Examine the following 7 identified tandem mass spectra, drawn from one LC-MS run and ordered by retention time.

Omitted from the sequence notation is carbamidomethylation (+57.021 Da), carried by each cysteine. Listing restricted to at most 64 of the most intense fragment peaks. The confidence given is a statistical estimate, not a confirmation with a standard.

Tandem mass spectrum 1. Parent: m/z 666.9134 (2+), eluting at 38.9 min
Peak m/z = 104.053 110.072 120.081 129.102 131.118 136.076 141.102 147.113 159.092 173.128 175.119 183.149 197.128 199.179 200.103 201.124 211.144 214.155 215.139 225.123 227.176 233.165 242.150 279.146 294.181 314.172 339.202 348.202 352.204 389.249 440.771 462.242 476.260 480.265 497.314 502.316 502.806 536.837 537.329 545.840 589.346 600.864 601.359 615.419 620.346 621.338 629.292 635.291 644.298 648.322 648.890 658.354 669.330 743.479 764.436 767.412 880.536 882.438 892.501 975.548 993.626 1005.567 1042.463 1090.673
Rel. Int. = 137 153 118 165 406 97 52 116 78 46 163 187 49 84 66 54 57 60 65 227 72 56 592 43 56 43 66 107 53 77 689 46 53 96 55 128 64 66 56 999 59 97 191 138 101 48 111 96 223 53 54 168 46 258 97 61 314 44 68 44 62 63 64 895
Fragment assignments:
m/z 545.840: y9++
m/z 1090.673: y9
m/z 440.771: y7++
m/z 242.150: b2
m/z 880.536: y7
m/z 743.479: y6
m/z 225.123: b2-NH3
m/z 601.359: y10-NH3++
m/z 183.149: int. PI-CO
m/z 175.119: y1
m/z 110.072: imm(H)
m/z 615.419: y5
m/z 348.202: int. PIH
m/z 600.864: y10-H2O++
m/z 199.179: int. IL-CO
m/z 389.249: y3
m/z 227.176: int. IL
m/z 536.837: y9-H2O++
m/z 339.202: b3
m/z 215.139: int. LT
m/z 993.626: y8
m/z 214.155: a2
m/z 589.346: b5
m/z 211.144: int. PI
m/z 537.329: y9-NH3++
m/z 497.314: y8++
m/z 476.260: int. QPIH
m/z 197.128: int. LT-H2O
Interpretation: LQPIHQILTLR isolated at M+1, probability 0.99

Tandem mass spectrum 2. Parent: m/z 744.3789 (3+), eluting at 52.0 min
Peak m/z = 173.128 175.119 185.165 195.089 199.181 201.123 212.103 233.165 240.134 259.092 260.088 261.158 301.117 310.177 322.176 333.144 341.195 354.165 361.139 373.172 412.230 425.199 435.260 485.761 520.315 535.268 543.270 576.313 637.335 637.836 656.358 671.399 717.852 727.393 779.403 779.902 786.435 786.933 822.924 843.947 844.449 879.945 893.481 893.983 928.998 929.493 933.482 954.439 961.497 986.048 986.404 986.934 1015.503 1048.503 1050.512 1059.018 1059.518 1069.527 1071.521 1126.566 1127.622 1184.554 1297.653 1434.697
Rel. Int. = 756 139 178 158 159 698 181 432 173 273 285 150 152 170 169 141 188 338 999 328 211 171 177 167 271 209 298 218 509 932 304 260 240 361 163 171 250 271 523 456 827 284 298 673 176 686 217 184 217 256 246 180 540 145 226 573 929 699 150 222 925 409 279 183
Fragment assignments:
m/z 1059.518: y20++ M+1
m/z 173.128: a2
m/z 1069.527: y10
m/z 201.123: b2
m/z 1059.018: y20++
m/z 1015.503: y19++
m/z 822.924: y15++
m/z 1184.554: y11
m/z 727.393: y7
m/z 373.172: b4
m/z 656.358: y6
m/z 543.270: y5
m/z 260.088: int. SGD
m/z 879.945: y16++
m/z 1297.653: y12
m/z 717.852: y13++
m/z 1050.512: y20-NH3++
m/z 576.313: int. PLHID
m/z 933.482: b9
m/z 412.230: y4
m/z 535.268: y10++
m/z 341.195: y3
m/z 1434.697: y13
m/z 240.134: b3-H2O
m/z 779.403: b8-NH3
Interpretation: LSGDVNPLHIDPNMALMAGHK isolated at M+1, probability 0.99

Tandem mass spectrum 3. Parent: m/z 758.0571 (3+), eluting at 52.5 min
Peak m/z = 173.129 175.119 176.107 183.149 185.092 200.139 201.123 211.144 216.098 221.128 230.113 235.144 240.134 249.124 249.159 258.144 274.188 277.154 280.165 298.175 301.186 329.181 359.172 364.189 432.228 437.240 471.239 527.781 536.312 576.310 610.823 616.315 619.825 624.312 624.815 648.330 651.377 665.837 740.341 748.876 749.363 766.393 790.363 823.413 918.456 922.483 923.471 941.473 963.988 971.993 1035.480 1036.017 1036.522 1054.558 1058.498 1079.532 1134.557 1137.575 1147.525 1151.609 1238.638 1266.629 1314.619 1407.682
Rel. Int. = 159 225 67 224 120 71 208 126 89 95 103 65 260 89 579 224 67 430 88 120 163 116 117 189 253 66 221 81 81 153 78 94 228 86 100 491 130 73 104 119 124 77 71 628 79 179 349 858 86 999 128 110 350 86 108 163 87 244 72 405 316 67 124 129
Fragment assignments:
m/z 971.993: y16++
m/z 1036.522: y18++ M+1
m/z 923.471: y15++
m/z 240.134: b3-H2O
m/z 175.119: y1
m/z 258.144: b3
m/z 201.123: b2
m/z 1079.532: y19++
m/z 301.186: a4
m/z 173.129: a2
m/z 1407.682: y11
m/z 329.181: b4
m/z 1036.017: y18++
m/z 216.098: int. SGA
m/z 536.312: int. PPELV
m/z 918.456: y7
m/z 1147.525: y9
m/z 790.363: y6
m/z 437.240: int. PPEL
Interpretation: ISGAPPELVFLNDKEEEVER isolated at M+1, probability 0.99

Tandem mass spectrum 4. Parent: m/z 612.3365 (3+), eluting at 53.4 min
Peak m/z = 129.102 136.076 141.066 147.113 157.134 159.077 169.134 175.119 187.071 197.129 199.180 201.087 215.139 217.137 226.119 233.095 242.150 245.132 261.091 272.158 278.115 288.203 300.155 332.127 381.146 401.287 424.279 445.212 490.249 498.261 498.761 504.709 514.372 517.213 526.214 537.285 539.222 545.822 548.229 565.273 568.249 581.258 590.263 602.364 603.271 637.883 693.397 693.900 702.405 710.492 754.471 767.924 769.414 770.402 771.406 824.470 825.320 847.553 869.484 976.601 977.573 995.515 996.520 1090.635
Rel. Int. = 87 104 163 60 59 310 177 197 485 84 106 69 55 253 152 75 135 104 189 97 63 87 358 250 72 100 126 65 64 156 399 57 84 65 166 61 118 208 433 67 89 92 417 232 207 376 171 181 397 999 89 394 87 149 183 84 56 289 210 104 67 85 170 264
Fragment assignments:
m/z 710.492: y6
m/z 187.071: b2
m/z 702.405: y12++
m/z 767.924: y13++
m/z 637.883: y11++
m/z 300.155: b3
m/z 159.077: a2
m/z 847.553: y7
m/z 1090.635: y9
m/z 217.137: int. IM-CO
m/z 332.127: int. MEA
m/z 602.364: y10++
m/z 545.822: y9++
m/z 175.119: y1
m/z 261.091: int. ME
m/z 693.900: y12-H2O++ M+1
m/z 169.134: int. PV-CO
m/z 693.397: y12-H2O++
m/z 424.279: y7++
m/z 976.601: y8
m/z 245.132: int. IM
m/z 401.287: y3
m/z 272.158: a3
m/z 288.203: y2
m/z 514.372: y4
m/z 824.470: y14++
m/z 197.129: int. PV
m/z 233.095: int. ME-CO
m/z 201.087: int. EA
m/z 445.212: int. IMEA
Interpretation: GEIMEAINEHPVIIIR isolated at M+1, probability 0.99

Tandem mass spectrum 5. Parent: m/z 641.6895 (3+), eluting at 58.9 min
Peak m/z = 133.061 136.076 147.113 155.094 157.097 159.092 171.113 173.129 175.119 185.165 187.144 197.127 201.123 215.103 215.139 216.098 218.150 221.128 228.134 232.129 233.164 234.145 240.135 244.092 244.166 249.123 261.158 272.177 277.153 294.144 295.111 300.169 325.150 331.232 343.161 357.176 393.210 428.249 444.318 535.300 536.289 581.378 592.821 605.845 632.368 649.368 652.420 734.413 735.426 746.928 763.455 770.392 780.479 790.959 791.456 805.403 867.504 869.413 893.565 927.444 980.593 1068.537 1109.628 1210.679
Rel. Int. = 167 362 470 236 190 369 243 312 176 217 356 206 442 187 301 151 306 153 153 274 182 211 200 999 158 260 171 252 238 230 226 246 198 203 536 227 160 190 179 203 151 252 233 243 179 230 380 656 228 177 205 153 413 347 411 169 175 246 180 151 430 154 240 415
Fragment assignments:
m/z 734.413: y14++
m/z 343.161: b3
m/z 147.113: y1
m/z 201.123: y2-NH3
m/z 980.593: y9
m/z 1210.679: y11
m/z 780.479: y7
m/z 791.456: y15++ M+1
m/z 652.420: y6
m/z 790.959: y15++
m/z 218.150: y2
m/z 581.378: y5
m/z 605.845: y11++
m/z 1109.628: y10
m/z 357.176: int. N(+0.98)QI
m/z 763.455: y7-NH3
m/z 331.232: y3
m/z 325.150: b3-H2O
m/z 215.103: b2
m/z 893.565: y8
m/z 444.318: y4
Interpretation: VN(+0.98)QIGTVTESIQAHLLAK, probability 0.98

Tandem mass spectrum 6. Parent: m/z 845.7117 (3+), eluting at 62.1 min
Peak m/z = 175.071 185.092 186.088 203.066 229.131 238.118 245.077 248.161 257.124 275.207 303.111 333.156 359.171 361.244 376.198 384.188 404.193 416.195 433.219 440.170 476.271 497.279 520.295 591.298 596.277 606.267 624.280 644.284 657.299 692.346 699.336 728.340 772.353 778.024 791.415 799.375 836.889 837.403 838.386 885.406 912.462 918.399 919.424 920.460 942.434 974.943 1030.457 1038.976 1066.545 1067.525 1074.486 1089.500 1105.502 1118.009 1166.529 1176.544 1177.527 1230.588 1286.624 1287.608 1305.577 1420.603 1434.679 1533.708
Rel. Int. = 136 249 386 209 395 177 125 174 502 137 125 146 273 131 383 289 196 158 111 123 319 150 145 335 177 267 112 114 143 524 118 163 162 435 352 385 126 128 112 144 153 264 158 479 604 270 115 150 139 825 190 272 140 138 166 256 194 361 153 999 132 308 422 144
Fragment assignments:
m/z 942.434: y8
m/z 778.024: y21+++
m/z 1420.603: y12
m/z 384.188: int. PSAQ
m/z 1089.500: y9
m/z 974.943: y17++
m/z 918.399: y16++
m/z 1176.544: y10
m/z 203.066: b2
m/z 1074.486: y19++
m/z 1166.529: y21++
m/z 416.195: int. LCAA
m/z 1038.976: y18++
m/z 520.295: y4
m/z 885.406: y7
m/z 1533.708: y13
m/z 657.299: int. PSAQLC
m/z 1118.009: y20++
m/z 275.207: y2
m/z 175.071: a2
m/z 1305.577: y11
m/z 303.111: int. CAA
m/z 440.170: b5-H2O
m/z 699.336: b7
m/z 1030.457: y18-NH3++
m/z 644.284: y11-H2O++
m/z 838.386: y15++
Interpretation: SDPSAQLCAAIDESFGSYDNMKK isolated at M+1, probability 0.99

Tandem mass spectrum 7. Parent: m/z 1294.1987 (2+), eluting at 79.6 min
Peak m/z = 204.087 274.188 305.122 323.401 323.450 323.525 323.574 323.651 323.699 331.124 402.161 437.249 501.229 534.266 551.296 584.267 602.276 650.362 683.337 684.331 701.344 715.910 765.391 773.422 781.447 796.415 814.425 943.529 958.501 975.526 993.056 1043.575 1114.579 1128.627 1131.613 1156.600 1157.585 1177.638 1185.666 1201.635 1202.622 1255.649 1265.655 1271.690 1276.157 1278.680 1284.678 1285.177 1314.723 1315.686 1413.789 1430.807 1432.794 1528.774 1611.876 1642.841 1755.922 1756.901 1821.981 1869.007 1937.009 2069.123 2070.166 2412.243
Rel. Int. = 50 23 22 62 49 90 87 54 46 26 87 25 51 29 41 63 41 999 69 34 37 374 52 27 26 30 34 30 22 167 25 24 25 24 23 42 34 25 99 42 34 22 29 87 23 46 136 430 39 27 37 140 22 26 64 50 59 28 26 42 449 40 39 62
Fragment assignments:
m/z 650.362: y5
m/z 1937.009: b18
m/z 1285.177: p-NH3++
m/z 715.910: y12++
m/z 975.526: y8
m/z 1430.807: y12
m/z 1284.678: p-H2O++
m/z 1185.666: y21++
m/z 402.161: b4
m/z 683.337: b7-H2O
m/z 1611.876: b15
m/z 584.267: b6-H2O
m/z 2412.243: b22
m/z 1755.922: y15-NH3
m/z 765.391: y6
m/z 501.229: b5
m/z 1642.841: y14-NH3
m/z 1201.635: y10-NH3
m/z 1156.600: b11
m/z 1869.007: y16-NH3
m/z 551.296: y4
m/z 602.276: b6
m/z 2069.123: y18-NH3
m/z 1314.723: y11-NH3
m/z 1413.789: y12-NH3
m/z 701.344: b7
m/z 684.331: b7-NH3
m/z 814.425: b8
m/z 943.529: y16++
m/z 796.415: b8-H2O
m/z 534.266: y4-NH3
m/z 773.422: y13++
m/z 331.124: b3
m/z 1821.981: b17
m/z 993.056: y17++
m/z 437.249: y3
m/z 1114.579: y9-NH3
m/z 1043.575: y18++
m/z 1128.627: y20++
m/z 1131.613: y9
m/z 274.188: y2
m/z 958.501: y8-NH3
m/z 1255.649: b12
Interpretation: SENAVTVLLNDVISRPLDVNYVR isolated at M+1, probability 0.99

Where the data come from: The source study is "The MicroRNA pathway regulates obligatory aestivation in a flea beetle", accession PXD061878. The sample was taken from Psylliodes chrysocephalus. The sample: material: whole body, adult females (pool of 4). The proteins were cleaved with trypsin. Instrument: Q Exactive, HCD.